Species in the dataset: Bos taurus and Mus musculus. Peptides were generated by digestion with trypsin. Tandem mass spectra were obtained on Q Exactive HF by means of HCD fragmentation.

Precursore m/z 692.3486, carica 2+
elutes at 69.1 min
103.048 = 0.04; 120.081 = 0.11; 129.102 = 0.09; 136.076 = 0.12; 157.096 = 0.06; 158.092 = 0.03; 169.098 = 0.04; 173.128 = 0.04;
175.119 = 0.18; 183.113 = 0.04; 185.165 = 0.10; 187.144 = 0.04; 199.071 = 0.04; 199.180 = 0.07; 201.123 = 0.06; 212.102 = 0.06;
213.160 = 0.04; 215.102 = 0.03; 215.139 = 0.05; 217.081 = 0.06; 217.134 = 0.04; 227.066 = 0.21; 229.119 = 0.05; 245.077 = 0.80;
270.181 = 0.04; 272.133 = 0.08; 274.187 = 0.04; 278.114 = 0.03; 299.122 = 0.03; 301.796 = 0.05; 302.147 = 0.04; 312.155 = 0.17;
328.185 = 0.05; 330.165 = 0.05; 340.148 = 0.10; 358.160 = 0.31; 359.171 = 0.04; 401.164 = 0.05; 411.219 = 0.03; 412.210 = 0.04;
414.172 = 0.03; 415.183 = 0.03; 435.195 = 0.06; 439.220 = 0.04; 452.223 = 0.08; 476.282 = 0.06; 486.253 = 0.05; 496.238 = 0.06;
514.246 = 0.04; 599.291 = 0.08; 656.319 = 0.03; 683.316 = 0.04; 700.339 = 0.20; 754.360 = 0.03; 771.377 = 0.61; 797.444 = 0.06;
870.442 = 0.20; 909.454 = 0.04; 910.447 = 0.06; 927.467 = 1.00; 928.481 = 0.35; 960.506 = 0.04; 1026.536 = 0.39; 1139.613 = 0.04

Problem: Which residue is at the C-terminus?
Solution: R, arginine.

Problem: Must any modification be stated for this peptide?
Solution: No, none to report.

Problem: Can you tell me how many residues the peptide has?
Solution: It has 12 residues.

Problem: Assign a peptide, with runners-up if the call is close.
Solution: EDIVGVATFYNR (99%)

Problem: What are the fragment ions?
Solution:
120.081: immonium F
129.102: int. VG-CO
136.076: immonium Y
157.096: int. VG
158.092: y1-NH3
175.119: y1
185.165: int. IV-CO
201.123: int. DI-CO
213.160: int. IV
217.081: a2
227.066: b2-H2O
229.119: int. DI
245.077: b2
270.181: int. IVG
272.133: y2-NH3
278.114: int. YN
328.185: int. DIV
330.165: a3
340.148: b3-H2O
358.160: b3
435.195: y3-NH3
439.220: b4-H2O
452.223: y3
486.253: a5
496.238: b5-H2O
514.246: b5
599.291: y4
683.316: y5-NH3
700.339: y5
771.377: y6
870.442: y7
909.454: y8-H2O
910.447: y8-NH3
927.467: y8
1026.536: y9
1139.613: y10

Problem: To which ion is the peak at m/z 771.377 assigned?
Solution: The ion y6 accounts for m/z 771.377: the last 6 residues (ATFYNR), charge 1+.

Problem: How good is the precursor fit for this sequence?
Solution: Using the theoretical m/z of 692.3488, one obtains an error of -0.3 ppm.

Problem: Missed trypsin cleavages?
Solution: Zero missed sites.